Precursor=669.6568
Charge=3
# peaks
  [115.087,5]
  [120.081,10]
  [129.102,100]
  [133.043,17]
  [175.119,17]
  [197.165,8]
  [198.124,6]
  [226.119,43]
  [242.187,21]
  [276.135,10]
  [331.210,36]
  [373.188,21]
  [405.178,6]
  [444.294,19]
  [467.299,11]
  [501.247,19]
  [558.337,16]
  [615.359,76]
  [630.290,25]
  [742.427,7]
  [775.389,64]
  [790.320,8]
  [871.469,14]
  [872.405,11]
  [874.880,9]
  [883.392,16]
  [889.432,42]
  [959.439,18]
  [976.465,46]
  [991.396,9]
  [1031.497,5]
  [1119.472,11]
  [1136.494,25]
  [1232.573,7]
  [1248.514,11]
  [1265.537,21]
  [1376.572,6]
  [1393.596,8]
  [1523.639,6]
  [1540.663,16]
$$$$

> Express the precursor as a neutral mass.
With 1.00728 as the proton mass, (m/z − 1.00728) × 3 = 2005.949 Da.

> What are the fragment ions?
175.119: y1 +R, 331.210: y3 +GV, 444.294: y4 +L, 558.337: y5 +N, 615.359: y6 +G, 775.389: y7 +C[+57.0215], 889.432: y8 +N, 976.465: y9 +S, 1136.494: y10 +C[+57.0215], 1265.537: y11 +E, 1393.596: y12 +Q, 1540.663: y13 +F, 883.392: y15++ +PQ, 242.187: b2 +KI, 467.299: b4 +PQ, 742.427: b6 +FQ, 871.469: b7 +E, 1031.497: b8 +C[+57.0215], 1232.573: b10 +SN, 872.405: y8-NH3, 959.439: y9-NH3, 1119.472: y10-NH3, 1248.514: y11-NH3, 1376.572: y12-NH3, 1523.639: y13-NH3, 874.880: y15-NH3++, 198.124: PQ-CO internal, 226.119: PQ internal, 276.135: QF internal, 373.188: PQF internal, 405.178: FQE internal, 501.247: PQFQ internal, 630.290: PQFQE internal, 790.320: PQFQEC[+57.0215] internal, 120.081: immonium F, 133.043: immonium C(cam)

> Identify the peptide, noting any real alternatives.
KIPQFQEC[+57.0215]SNC[+57.0215]GNLGVR - high

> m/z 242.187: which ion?
m/z 242.187 is labelled b2, which refers to the first 2 residues (KI), charge 1+.